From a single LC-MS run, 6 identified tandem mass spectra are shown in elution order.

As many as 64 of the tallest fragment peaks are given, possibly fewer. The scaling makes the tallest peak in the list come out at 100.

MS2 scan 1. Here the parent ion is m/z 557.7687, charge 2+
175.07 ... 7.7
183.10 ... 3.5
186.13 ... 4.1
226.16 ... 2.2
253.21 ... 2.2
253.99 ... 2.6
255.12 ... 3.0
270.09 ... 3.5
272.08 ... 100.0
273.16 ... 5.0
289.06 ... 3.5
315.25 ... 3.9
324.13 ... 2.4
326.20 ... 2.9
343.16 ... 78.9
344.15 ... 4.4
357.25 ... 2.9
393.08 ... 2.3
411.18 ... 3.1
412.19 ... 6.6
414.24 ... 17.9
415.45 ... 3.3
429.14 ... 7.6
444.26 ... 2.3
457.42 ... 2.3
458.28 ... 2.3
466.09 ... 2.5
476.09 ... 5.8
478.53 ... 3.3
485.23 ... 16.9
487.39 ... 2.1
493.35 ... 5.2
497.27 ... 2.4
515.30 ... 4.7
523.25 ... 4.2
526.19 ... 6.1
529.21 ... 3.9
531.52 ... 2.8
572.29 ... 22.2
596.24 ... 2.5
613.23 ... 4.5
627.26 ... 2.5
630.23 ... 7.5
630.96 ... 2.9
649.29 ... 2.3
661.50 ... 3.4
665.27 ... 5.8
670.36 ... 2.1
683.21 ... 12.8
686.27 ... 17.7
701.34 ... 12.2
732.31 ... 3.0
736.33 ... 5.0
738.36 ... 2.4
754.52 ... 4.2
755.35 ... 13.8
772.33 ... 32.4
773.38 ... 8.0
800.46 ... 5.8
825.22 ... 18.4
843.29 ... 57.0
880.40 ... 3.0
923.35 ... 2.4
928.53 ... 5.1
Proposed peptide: [+42.0106]-SANNNSAAAPR
Conf.: very strong
Modified residues: acetylation on the N-terminus; Backbone bonds with an ion: 8 of 10; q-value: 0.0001; Measured neutral mass: 1113.523 Da
Interpreted peaks:
175.07 ... 7.7 "y1+"
183.10 ... 3.5 "b2-H2O+"
186.13 ... 4.1 "n/a"
226.16 ... 2.2 "n/a"
253.21 ... 2.2 "n/a"
253.99 ... 2.6 "n/a"
255.12 ... 3.0 "y2-NH3+"
270.09 ... 3.5 "n/a"
272.08 ... 100.0 "y2+"
273.16 ... 5.0 "n/a"
289.06 ... 3.5 "n/a"
315.25 ... 3.9 "b3+"
324.13 ... 2.4 "n/a"
326.20 ... 2.9 "y3-NH3+"
343.16 ... 78.9 "y3+"
344.15 ... 4.4 "n/a"
357.25 ... 2.9 "n/a"
393.08 ... 2.3 "n/a"
411.18 ... 3.1 "b4-H2O+"
412.19 ... 6.6 "b4-NH3+"
414.24 ... 17.9 "y4+"
415.45 ... 3.3 "n/a"
429.14 ... 7.6 "b4+"
444.26 ... 2.3 "n/a"
457.42 ... 2.3 "n/a"
458.28 ... 2.3 "n/a"
466.09 ... 2.5 "n/a"
476.09 ... 5.8 "n/a"
478.53 ... 3.3 "n/a"
485.23 ... 16.9 "y5+"
487.39 ... 2.1 "n/a"
493.35 ... 5.2 "n/a"
497.27 ... 2.4 "n/a"
515.30 ... 4.7 "n/a"
523.25 ... 4.2 "n/a"
526.19 ... 6.1 "b5-NH3+"
529.21 ... 3.9 "n/a"
531.52 ... 2.8 "n/a"
572.29 ... 22.2 "y6+"
596.24 ... 2.5 "n/a"
613.23 ... 4.5 "b6-NH3+"
627.26 ... 2.5 "n/a"
630.23 ... 7.5 "b6+"
630.96 ... 2.9 "n/a"
649.29 ... 2.3 "n/a"
661.50 ... 3.4 "n/a"
665.27 ... 5.8 "n/a"
670.36 ... 2.1 "n/a"
683.21 ... 12.8 "b7-H2O+"
686.27 ... 17.7 "y7+"
701.34 ... 12.2 "b7+"
732.31 ... 3.0 "n/a"
736.33 ... 5.0 "n/a"
738.36 ... 2.4 "n/a"
754.52 ... 4.2 "n/a"
755.35 ... 13.8 "b8-NH3+"
772.33 ... 32.4 "b8+"
773.38 ... 8.0 "b8+ M+1"
800.46 ... 5.8 "y8+"
825.22 ... 18.4 "b9-H2O+"
843.29 ... 57.0 "b9+"
880.40 ... 3.0 "n/a"
923.35 ... 2.4 "b10-NH3+"
928.53 ... 5.1 "n/a"

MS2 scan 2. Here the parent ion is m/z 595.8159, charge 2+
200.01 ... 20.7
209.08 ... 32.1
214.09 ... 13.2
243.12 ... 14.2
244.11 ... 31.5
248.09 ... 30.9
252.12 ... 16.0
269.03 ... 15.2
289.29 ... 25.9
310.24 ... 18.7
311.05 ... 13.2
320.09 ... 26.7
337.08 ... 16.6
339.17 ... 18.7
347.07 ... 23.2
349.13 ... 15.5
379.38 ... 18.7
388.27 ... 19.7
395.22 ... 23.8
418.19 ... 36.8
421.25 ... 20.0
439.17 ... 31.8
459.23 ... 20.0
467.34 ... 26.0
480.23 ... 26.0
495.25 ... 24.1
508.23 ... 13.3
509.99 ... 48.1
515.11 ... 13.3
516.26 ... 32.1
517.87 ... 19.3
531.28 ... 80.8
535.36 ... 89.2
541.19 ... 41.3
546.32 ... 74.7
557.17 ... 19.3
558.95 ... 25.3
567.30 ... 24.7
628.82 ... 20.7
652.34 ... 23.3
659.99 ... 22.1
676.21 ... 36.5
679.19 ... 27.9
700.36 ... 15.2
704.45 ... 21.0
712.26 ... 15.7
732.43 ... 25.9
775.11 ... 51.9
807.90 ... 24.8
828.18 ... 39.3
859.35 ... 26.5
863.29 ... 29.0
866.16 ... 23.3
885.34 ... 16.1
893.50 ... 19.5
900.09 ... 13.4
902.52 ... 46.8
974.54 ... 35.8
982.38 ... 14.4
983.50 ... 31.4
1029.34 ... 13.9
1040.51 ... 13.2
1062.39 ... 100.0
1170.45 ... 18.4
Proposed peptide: KAQMSNIEAAK
Conf.: very strong
Modified residues: none; Backbone bonds with an ion: 8 of 10; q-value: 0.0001; Measured neutral mass: 1189.617 Da
Interpreted peaks:
200.01 ... 20.7 "b2+"
209.08 ... 32.1 "n/a"
214.09 ... 13.2 "n/a"
243.12 ... 14.2 "n/a"
244.11 ... 31.5 "n/a"
248.09 ... 30.9 "n/a"
252.12 ... 16.0 "n/a"
269.03 ... 15.2 "n/a"
289.29 ... 25.9 "y3+"
310.24 ... 18.7 "b3-H2O+"
311.05 ... 13.2 "n/a"
320.09 ... 26.7 "n/a"
337.08 ... 16.6 "n/a"
339.17 ... 18.7 "n/a"
347.07 ... 23.2 "n/a"
349.13 ... 15.5 "n/a"
379.38 ... 18.7 "n/a"
388.27 ... 19.7 "n/a"
395.22 ... 23.8 "n/a"
418.19 ... 36.8 "y4+"
421.25 ... 20.0 "n/a"
439.17 ... 31.8 "n/a"
459.23 ... 20.0 "b4+"
467.34 ... 26.0 "n/a"
480.23 ... 26.0 "n/a"
495.25 ... 24.1 "n/a"
508.23 ... 13.3 "n/a"
509.99 ... 48.1 "n/a"
515.11 ... 13.3 "n/a"
516.26 ... 32.1 "n/a"
517.87 ... 19.3 "n/a"
531.28 ... 80.8 "y5+"
535.36 ... 89.2 "n/a"
541.19 ... 41.3 "n/a"
546.32 ... 74.7 "b5+"
557.17 ... 19.3 "n/a"
558.95 ... 25.3 "n/a"
567.30 ... 24.7 "n/a"
628.82 ... 20.7 "n/a"
652.34 ... 23.3 "n/a"
659.99 ... 22.1 "n/a"
676.21 ... 36.5 "n/a"
679.19 ... 27.9 "n/a"
700.36 ... 15.2 "n/a"
704.45 ... 21.0 "n/a"
712.26 ... 15.7 "n/a"
732.43 ... 25.9 "y7+"
775.11 ... 51.9 "n/a"
807.90 ... 24.8 "n/a"
828.18 ... 39.3 "n/a"
859.35 ... 26.5 "n/a"
863.29 ... 29.0 "y8+"
866.16 ... 23.3 "n/a"
885.34 ... 16.1 "b8-NH3+"
893.50 ... 19.5 "n/a"
900.09 ... 13.4 "n/a"
902.52 ... 46.8 "b8+"
974.54 ... 35.8 "n/a"
982.38 ... 14.4 "n/a"
983.50 ... 31.4 "n/a"
1029.34 ... 13.9 "n/a"
1040.51 ... 13.2 "n/a"
1062.39 ... 100.0 "y10+"
1170.45 ... 18.4 "n/a"

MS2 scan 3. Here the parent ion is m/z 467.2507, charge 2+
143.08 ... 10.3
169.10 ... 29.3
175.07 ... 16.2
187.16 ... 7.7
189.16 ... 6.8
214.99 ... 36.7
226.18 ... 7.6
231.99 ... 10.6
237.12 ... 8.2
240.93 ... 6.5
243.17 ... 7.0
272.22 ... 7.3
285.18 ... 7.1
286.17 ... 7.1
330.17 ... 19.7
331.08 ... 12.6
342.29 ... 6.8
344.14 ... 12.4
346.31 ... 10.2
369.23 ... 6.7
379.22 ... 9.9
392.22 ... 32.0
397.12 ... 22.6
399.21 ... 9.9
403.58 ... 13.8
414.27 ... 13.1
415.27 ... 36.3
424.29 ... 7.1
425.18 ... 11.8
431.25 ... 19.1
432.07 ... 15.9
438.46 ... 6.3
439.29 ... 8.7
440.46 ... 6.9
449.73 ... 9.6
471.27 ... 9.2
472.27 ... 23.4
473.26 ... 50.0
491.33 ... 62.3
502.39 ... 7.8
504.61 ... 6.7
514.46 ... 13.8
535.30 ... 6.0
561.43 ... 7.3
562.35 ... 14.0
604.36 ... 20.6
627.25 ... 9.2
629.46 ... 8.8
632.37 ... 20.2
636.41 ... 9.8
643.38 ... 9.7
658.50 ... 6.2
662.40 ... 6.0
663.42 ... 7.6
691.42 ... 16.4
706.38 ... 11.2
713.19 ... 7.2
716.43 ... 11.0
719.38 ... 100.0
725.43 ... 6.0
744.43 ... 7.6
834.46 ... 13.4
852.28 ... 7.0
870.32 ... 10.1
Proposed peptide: VDDIVSGTK
Conf.: very strong
Modified residues: none; Backbone bonds with an ion: 6 of 8; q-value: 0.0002; Measured neutral mass: 932.487 Da
Interpreted peaks:
143.08 ... 10.3 "n/a"
169.10 ... 29.3 "n/a"
175.07 ... 16.2 "n/a"
187.16 ... 7.7 "a2+"
189.16 ... 6.8 "n/a"
214.99 ... 36.7 "b2+"
226.18 ... 7.6 "n/a"
231.99 ... 10.6 "n/a"
237.12 ... 8.2 "n/a"
240.93 ... 6.5 "n/a"
243.17 ... 7.0 "n/a"
272.22 ... 7.3 "n/a"
285.18 ... 7.1 "n/a"
286.17 ... 7.1 "n/a"
330.17 ... 19.7 "b3+"
331.08 ... 12.6 "n/a"
342.29 ... 6.8 "n/a"
344.14 ... 12.4 "n/a"
346.31 ... 10.2 "n/a"
369.23 ... 6.7 "n/a"
379.22 ... 9.9 "n/a"
392.22 ... 32.0 "y4+"
397.12 ... 22.6 "n/a"
399.21 ... 9.9 "n/a"
403.58 ... 13.8 "n/a"
414.27 ... 13.1 "n/a"
415.27 ... 36.3 "a4+"
424.29 ... 7.1 "n/a"
425.18 ... 11.8 "b4-H2O+"
431.25 ... 19.1 "n/a"
432.07 ... 15.9 "n/a"
438.46 ... 6.3 "n/a"
439.29 ... 8.7 "n/a"
440.46 ... 6.9 "n/a"
449.73 ... 9.6 "n/a"
471.27 ... 9.2 "n/a"
472.27 ... 23.4 "n/a"
473.26 ... 50.0 "n/a"
491.33 ... 62.3 "y5+"
502.39 ... 7.8 "n/a"
504.61 ... 6.7 "n/a"
514.46 ... 13.8 "n/a"
535.30 ... 6.0 "n/a"
561.43 ... 7.3 "n/a"
562.35 ... 14.0 "n/a"
604.36 ... 20.6 "y6+"
627.25 ... 9.2 "n/a"
629.46 ... 8.8 "b6+"
632.37 ... 20.2 "n/a"
636.41 ... 9.8 "n/a"
643.38 ... 9.7 "n/a"
658.50 ... 6.2 "n/a"
662.40 ... 6.0 "n/a"
663.42 ... 7.6 "n/a"
691.42 ... 16.4 "n/a"
706.38 ... 11.2 "n/a"
713.19 ... 7.2 "n/a"
716.43 ... 11.0 "n/a"
719.38 ... 100.0 "y7+"
725.43 ... 6.0 "n/a"
744.43 ... 7.6 "n/a"
834.46 ... 13.4 "y8+"
852.28 ... 7.0 "n/a"
870.32 ... 10.1 "n/a"

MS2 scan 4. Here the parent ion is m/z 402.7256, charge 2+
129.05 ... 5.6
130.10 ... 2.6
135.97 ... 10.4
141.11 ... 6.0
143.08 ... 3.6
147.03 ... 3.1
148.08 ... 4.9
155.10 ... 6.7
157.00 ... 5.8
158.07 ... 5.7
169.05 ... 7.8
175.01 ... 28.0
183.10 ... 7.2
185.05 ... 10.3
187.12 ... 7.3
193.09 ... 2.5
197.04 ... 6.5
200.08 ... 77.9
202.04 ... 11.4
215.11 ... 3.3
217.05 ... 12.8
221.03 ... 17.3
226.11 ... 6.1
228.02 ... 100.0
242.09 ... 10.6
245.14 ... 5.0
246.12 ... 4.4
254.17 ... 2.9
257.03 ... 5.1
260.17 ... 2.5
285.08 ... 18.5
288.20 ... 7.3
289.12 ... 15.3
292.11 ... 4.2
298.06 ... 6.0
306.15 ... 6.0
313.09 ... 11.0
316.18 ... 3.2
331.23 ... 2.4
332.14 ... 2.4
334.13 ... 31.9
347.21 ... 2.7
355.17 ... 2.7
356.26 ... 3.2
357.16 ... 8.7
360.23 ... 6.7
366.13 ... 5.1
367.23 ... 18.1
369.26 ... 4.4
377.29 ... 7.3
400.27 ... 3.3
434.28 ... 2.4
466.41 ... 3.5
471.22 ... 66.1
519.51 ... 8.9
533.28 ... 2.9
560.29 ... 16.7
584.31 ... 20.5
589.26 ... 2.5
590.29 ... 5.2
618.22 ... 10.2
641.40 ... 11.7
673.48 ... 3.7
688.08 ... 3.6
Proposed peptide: YGIAPQR
Conf.: very strong
Modified residues: none; Backbone bonds with an ion: 5 of 6; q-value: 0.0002; Measured neutral mass: 803.437 Da
Interpreted peaks:
129.05 ... 5.6 "n/a"
130.10 ... 2.6 "n/a"
135.97 ... 10.4 "n/a"
141.11 ... 6.0 "n/a"
143.08 ... 3.6 "n/a"
147.03 ... 3.1 "n/a"
148.08 ... 4.9 "n/a"
155.10 ... 6.7 "n/a"
157.00 ... 5.8 "n/a"
158.07 ... 5.7 "n/a"
169.05 ... 7.8 "n/a"
175.01 ... 28.0 "y1+"
183.10 ... 7.2 "n/a"
185.05 ... 10.3 "n/a"
187.12 ... 7.3 "n/a"
193.09 ... 2.5 "a2+"
197.04 ... 6.5 "n/a"
200.08 ... 77.9 "n/a"
202.04 ... 11.4 "n/a"
215.11 ... 3.3 "n/a"
217.05 ... 12.8 "n/a"
221.03 ... 17.3 "b2+"
226.11 ... 6.1 "n/a"
228.02 ... 100.0 "n/a"
242.09 ... 10.6 "n/a"
245.14 ... 5.0 "n/a"
246.12 ... 4.4 "n/a"
254.17 ... 2.9 "n/a"
257.03 ... 5.1 "n/a"
260.17 ... 2.5 "n/a"
285.08 ... 18.5 "y2-H2O+"
288.20 ... 7.3 "n/a"
289.12 ... 15.3 "n/a"
292.11 ... 4.2 "n/a"
298.06 ... 6.0 "n/a"
306.15 ... 6.0 "a3+"
313.09 ... 11.0 "n/a"
316.18 ... 3.2 "b3-H2O+"
331.23 ... 2.4 "n/a"
332.14 ... 2.4 "n/a"
334.13 ... 31.9 "b3+"
347.21 ... 2.7 "n/a"
355.17 ... 2.7 "n/a"
356.26 ... 3.2 "n/a"
357.16 ... 8.7 "n/a"
360.23 ... 6.7 "n/a"
366.13 ... 5.1 "n/a"
367.23 ... 18.1 "n/a"
369.26 ... 4.4 "n/a"
377.29 ... 7.3 "n/a"
400.27 ... 3.3 "y3+"
434.28 ... 2.4 "n/a"
466.41 ... 3.5 "n/a"
471.22 ... 66.1 "y4+"
519.51 ... 8.9 "n/a"
533.28 ... 2.9 "n/a"
560.29 ... 16.7 "n/a"
584.31 ... 20.5 "y5+"
589.26 ... 2.5 "n/a"
590.29 ... 5.2 "n/a"
618.22 ... 10.2 "n/a"
641.40 ... 11.7 "y6+"
673.48 ... 3.7 "n/a"
688.08 ... 3.6 "n/a"

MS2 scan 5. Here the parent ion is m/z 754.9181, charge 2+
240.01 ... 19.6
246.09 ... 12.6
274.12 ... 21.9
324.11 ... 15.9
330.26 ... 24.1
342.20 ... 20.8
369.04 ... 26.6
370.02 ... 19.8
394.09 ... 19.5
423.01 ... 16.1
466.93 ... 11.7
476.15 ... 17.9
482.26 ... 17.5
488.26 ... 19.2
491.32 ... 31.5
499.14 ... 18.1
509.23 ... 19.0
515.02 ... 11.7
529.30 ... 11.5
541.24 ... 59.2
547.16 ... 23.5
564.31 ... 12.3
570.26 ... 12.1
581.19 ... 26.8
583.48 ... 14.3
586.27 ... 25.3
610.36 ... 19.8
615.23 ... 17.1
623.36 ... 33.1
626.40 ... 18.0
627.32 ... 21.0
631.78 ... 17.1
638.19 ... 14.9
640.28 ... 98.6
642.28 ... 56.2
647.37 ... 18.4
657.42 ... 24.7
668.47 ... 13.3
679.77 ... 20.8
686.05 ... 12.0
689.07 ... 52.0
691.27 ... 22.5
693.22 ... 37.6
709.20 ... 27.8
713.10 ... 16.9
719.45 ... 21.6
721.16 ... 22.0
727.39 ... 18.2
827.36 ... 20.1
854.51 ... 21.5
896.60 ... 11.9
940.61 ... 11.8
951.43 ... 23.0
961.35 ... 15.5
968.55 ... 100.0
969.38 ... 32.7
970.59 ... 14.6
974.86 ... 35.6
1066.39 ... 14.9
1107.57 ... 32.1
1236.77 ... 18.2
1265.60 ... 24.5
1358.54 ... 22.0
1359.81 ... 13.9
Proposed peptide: SASRPNLQNPPTVK
Conf.: strong
Modified residues: none; Backbone bonds with an ion: 5 of 13; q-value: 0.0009; Measured neutral mass: 1507.822 Da
Interpreted peaks:
240.01 ... 19.6 "n/a"
246.09 ... 12.6 "b3+ or y2+"
274.12 ... 21.9 "n/a"
324.11 ... 15.9 "n/a"
330.26 ... 24.1 "y3-NH3+"
342.20 ... 20.8 "n/a"
369.04 ... 26.6 "n/a"
370.02 ... 19.8 "n/a"
394.09 ... 19.5 "n/a"
423.01 ... 16.1 "n/a"
466.93 ... 11.7 "n/a"
476.15 ... 17.9 "n/a"
482.26 ... 17.5 "b5-NH3+"
488.26 ... 19.2 "n/a"
491.32 ... 31.5 "n/a"
499.14 ... 18.1 "b5+"
509.23 ... 19.0 "n/a"
515.02 ... 11.7 "n/a"
529.30 ... 11.5 "n/a"
541.24 ... 59.2 "y5+"
547.16 ... 23.5 "n/a"
564.31 ... 12.3 "n/a"
570.26 ... 12.1 "n/a"
581.19 ... 26.8 "n/a"
583.48 ... 14.3 "n/a"
586.27 ... 25.3 "n/a"
610.36 ... 19.8 "n/a"
615.23 ... 17.1 "n/a"
623.36 ... 33.1 "y11-H2O++ or b12-H2O++"
626.40 ... 18.0 "n/a"
627.32 ... 21.0 "n/a"
631.78 ... 17.1 "n/a"
638.19 ... 14.9 "n/a"
640.28 ... 98.6 "n/a"
642.28 ... 56.2 "n/a"
647.37 ... 18.4 "n/a"
657.42 ... 24.7 "n/a"
668.47 ... 13.3 "n/a"
679.77 ... 20.8 "n/a"
686.05 ... 12.0 "n/a"
689.07 ... 52.0 "n/a"
691.27 ... 22.5 "n/a"
693.22 ... 37.6 "n/a"
709.20 ... 27.8 "n/a"
713.10 ... 16.9 "n/a"
719.45 ... 21.6 "n/a"
721.16 ... 22.0 "n/a"
727.39 ... 18.2 "n/a"
827.36 ... 20.1 "n/a"
854.51 ... 21.5 "b8+"
896.60 ... 11.9 "y8+"
940.61 ... 11.8 "n/a"
951.43 ... 23.0 "b9-NH3+"
961.35 ... 15.5 "n/a"
968.55 ... 100.0 "b9+"
969.38 ... 32.7 "b9+ M+1"
970.59 ... 14.6 "n/a"
974.86 ... 35.6 "n/a"
1066.39 ... 14.9 "n/a"
1107.57 ... 32.1 "y10+"
1236.77 ... 18.2 "n/a"
1265.60 ... 24.5 "n/a"
1358.54 ... 22.0 "n/a"
1359.81 ... 13.9 "n/a"

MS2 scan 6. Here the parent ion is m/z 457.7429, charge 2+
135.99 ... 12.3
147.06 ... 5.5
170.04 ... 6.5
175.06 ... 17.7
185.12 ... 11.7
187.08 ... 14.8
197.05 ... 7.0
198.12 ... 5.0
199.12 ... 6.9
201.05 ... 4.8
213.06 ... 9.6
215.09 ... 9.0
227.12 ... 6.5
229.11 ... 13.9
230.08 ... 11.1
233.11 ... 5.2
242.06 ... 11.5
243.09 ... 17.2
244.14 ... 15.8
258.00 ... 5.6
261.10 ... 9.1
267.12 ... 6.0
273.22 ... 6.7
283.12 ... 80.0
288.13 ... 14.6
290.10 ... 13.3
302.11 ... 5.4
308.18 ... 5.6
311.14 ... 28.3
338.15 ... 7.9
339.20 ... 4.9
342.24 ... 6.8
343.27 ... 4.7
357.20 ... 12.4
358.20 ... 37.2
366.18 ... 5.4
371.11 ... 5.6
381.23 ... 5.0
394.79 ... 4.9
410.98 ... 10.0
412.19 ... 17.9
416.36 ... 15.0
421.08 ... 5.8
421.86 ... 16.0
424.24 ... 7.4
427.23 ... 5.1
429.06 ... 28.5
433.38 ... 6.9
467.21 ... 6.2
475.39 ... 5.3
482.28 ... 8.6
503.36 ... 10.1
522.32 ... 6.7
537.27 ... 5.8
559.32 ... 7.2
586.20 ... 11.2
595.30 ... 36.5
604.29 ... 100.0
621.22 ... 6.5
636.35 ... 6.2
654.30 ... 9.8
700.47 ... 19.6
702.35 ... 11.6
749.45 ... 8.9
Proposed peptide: FYTSQLR
Conf.: very strong
Modified residues: none; Backbone bonds with an ion: 5 of 6; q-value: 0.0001; Measured neutral mass: 913.471 Da
Interpreted peaks:
135.99 ... 12.3 "Imm-Y"
147.06 ... 5.5 "n/a"
170.04 ... 6.5 "n/a"
175.06 ... 17.7 "y1+"
185.12 ... 11.7 "n/a"
187.08 ... 14.8 "n/a"
197.05 ... 7.0 "n/a"
198.12 ... 5.0 "n/a"
199.12 ... 6.9 "n/a"
201.05 ... 4.8 "n/a"
213.06 ... 9.6 "n/a"
215.09 ... 9.0 "n/a"
227.12 ... 6.5 "n/a"
229.11 ... 13.9 "n/a"
230.08 ... 11.1 "n/a"
233.11 ... 5.2 "n/a"
242.06 ... 11.5 "n/a"
243.09 ... 17.2 "n/a"
244.14 ... 15.8 "n/a"
258.00 ... 5.6 "n/a"
261.10 ... 9.1 "n/a"
267.12 ... 6.0 "n/a"
273.22 ... 6.7 "n/a"
283.12 ... 80.0 "a2+"
288.13 ... 14.6 "y2+"
290.10 ... 13.3 "n/a"
302.11 ... 5.4 "n/a"
308.18 ... 5.6 "n/a"
311.14 ... 28.3 "b2+"
338.15 ... 7.9 "n/a"
339.20 ... 4.9 "n/a"
342.24 ... 6.8 "n/a"
343.27 ... 4.7 "n/a"
357.20 ... 12.4 "n/a"
358.20 ... 37.2 "n/a"
366.18 ... 5.4 "n/a"
371.11 ... 5.6 "n/a"
381.23 ... 5.0 "n/a"
394.79 ... 4.9 "n/a"
410.98 ... 10.0 "n/a"
412.19 ... 17.9 "b3+"
416.36 ... 15.0 "y3+"
421.08 ... 5.8 "n/a"
421.86 ... 16.0 "n/a"
424.24 ... 7.4 "n/a"
427.23 ... 5.1 "n/a"
429.06 ... 28.5 "n/a"
433.38 ... 6.9 "n/a"
467.21 ... 6.2 "n/a"
475.39 ... 5.3 "n/a"
482.28 ... 8.6 "n/a"
503.36 ... 10.1 "y4+"
522.32 ... 6.7 "n/a"
537.27 ... 5.8 "n/a"
559.32 ... 7.2 "n/a"
586.20 ... 11.2 "n/a"
595.30 ... 36.5 "n/a"
604.29 ... 100.0 "y5+"
621.22 ... 6.5 "n/a"
636.35 ... 6.2 "n/a"
654.30 ... 9.8 "n/a"
700.47 ... 19.6 "n/a"
702.35 ... 11.6 "n/a"
749.45 ... 8.9 "y6-H2O+"

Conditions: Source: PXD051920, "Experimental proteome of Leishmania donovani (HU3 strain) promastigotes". The material is from Leishmania donovani. Deep proteome profiling of Leishmania donovani HU3 promastigotes used for proteogenomic re-annotation of the genome, including new protein-coding genes, N-terminal extensions and post-translational modifications. A single cultured sample was digested by different procedures (S-Trap or in-gel, trypsin or chymotrypsin) and analysed by LC-MS/MS; there are no experimental groups. Conditions of this sample: strain: HU3; material: promastigote cells; time: mid-logarithmic growth phase; medium: RPMI with 10% fetal bovine serum and hemin. Enzymatic digestion was performed using trypsin. The experiment used LTQ Orbitrap Velos as its mass spectrometer. Low-resolution MS/MS; allow 0.5 m/z on fragment masses.